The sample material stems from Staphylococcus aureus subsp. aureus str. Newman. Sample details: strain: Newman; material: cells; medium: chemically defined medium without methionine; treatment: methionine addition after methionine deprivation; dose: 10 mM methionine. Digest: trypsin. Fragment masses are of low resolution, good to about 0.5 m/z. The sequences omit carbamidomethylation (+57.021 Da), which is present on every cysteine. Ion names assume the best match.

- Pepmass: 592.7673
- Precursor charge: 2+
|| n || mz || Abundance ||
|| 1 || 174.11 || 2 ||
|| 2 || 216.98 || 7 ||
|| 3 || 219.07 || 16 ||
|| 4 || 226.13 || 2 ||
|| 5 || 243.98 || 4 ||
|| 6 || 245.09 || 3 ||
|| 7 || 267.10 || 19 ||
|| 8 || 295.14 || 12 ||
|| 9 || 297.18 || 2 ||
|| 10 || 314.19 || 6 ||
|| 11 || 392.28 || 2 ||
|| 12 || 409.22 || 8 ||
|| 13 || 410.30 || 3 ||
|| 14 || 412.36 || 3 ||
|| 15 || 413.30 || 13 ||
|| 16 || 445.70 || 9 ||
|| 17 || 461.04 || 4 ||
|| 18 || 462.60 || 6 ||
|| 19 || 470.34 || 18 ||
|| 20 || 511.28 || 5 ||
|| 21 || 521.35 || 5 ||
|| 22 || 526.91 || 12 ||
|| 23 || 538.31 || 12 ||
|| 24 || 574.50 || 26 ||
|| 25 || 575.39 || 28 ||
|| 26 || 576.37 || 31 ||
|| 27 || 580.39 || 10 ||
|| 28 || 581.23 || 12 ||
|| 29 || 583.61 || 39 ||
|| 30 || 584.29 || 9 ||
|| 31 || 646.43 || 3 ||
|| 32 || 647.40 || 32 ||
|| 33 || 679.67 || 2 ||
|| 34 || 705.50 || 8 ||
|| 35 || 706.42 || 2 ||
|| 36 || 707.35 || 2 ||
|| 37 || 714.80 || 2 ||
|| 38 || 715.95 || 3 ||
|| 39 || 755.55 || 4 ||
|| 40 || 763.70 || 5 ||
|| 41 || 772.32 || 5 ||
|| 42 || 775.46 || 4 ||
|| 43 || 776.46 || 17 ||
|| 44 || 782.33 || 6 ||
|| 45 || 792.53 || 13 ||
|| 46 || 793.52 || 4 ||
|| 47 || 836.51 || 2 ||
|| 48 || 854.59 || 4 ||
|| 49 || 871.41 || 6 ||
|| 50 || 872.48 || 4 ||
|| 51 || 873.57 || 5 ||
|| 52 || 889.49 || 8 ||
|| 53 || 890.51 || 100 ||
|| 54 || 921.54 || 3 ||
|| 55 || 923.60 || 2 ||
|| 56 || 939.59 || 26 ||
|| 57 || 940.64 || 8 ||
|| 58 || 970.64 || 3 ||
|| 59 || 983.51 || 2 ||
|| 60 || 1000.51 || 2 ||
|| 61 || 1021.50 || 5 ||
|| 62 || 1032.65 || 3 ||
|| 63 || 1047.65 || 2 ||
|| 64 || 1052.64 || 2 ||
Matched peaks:
y2 +ER(+10) 314.19
y3 +V 413.30
y4 +Y 576.37
y5 +A 647.40
y6 +E 776.46
y7 +N 890.51
y7^2 445.70
y8 +M 1021.50
y8^2 511.28
b2 +YM 295.14
b3 +N 409.22
b4 +E 538.31
b6 +AY 772.32
b7 +V 871.41
b8 +E 1000.51
y2-17 297.18
b3-17 392.28
b8-17 983.51
a2 267.10
precursor-18^2 583.61
Candidates:
- YMNEAYVER(+10) (prob. 99%)
Modified residues: a heavy SILAC label on R9; Formula: C45[13C]6H75N9[15N]4O17S; Explained intensity: 52%; Backbone bonds with an ion: 8 of 8; Protein: Aminotransferase (NWMN_0919, A0A0H3K7A7); Taxon: Staphylococcus aureus